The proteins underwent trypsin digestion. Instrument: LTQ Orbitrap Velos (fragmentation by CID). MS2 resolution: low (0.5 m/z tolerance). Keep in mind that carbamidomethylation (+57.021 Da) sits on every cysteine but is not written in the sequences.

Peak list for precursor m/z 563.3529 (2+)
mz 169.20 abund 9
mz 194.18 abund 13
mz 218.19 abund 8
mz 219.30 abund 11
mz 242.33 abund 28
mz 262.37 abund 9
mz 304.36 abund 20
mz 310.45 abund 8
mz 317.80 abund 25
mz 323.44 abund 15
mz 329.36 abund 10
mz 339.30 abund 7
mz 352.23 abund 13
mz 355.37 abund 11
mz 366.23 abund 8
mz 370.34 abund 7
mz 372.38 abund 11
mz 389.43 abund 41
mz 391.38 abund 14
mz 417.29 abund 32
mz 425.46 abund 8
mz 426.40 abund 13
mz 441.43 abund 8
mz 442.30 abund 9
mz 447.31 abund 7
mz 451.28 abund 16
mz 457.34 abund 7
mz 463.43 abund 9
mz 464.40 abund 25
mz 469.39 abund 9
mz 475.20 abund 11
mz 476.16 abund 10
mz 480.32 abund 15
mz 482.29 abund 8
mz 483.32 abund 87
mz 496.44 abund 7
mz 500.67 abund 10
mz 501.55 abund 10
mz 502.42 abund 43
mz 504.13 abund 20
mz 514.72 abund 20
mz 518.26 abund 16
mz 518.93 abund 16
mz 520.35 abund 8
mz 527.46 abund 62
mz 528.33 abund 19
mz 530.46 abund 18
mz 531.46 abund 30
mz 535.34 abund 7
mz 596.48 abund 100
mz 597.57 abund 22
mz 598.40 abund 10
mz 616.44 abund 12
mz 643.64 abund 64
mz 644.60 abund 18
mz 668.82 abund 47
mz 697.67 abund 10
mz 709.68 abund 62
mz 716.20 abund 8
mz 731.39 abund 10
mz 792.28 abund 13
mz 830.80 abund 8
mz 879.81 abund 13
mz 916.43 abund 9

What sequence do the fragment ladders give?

Neutral mass 1124.691 Da (precursor m/z 563.3529, 2+).

The y series is read from the C-terminus and starts from water plus a proton (19.018):
y ion 242.33: +223.31 = a gap, left open
y ion 355.37: +113.04 = L/I
y ion 426.40: +71.03 = A
y ion 483.32: +56.92 = G
y ion 596.48: +113.16 = L/I
y ion 709.68: +113.20 = L/I
y ion 879.81: +170.13 = possibly A + V, or G + L/I
Gap between the last y ion and the whole peptide (MH+): 245.89 = possibly D + M, or F + V, or M(+15.99) + V

Reading from the N-terminal end, the b series starts at a proton (1.007):
b ion 304.36: +303.35 = possibly F + R, or M(+15.99) + R
b ion 417.29: +112.93 = L/I
b ion 530.46: +113.17 = L/I
b ion 643.64: +113.18 = L/I

From b 304.36, y 879.81 and the neutral mass: 57.46 = G

Putting the steps together: [245.89 Da]GLLLGAL[223.31 Da]. This is not a full sequence. Leu and Ile weigh the same, so both are written L.

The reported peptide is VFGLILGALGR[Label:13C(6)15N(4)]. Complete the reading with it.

VF weighs 246.137, for the gap of 245.89.
GR[Label:13C(6)15N(4)] weighs 223.131, for the gap of 223.31.
The peptide's calculated mass is 1124.695 Da.

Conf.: 99%
Peak assignments: a2 at 219.30, y2 at 242.33, b3 at 304.36, y3 at 355.37, a4 at 389.43, b4 at 417.29, y4 at 426.40, y5 at 483.32, b5 at 530.46, y6 at 596.48, y6 isotope at 597.57, b6 at 643.64, b6 isotope at 644.60, y7 at 709.68, y9 at 879.81